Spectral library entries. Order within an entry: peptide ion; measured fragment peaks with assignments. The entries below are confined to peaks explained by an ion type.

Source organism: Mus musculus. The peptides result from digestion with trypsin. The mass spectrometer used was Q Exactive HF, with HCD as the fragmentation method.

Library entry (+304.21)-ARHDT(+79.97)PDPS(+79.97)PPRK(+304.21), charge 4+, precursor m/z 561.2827
-----
[687.450, 8] [y3-NH3+]
[540.282, 43] [b7-H3PO4++]
[532.354, 6] [b2+]
[484.305, 100] [y6-H3PO4++]
[451.321, 19] [y1+]
[434.242, 71] [b5-H3PO4++]
[401.267, 29] [y4++]
[392.723, 19] [b4++]
[384.210, 5] [b4-NH3++]
[383.718, 4] [b4-H2O++]
[376.252, 4] [b1+]
[351.214, 5] [internal PPR]
[335.210, 6] [b3++]
[305.215, 10] [whole tag]
-----
How sure: 99%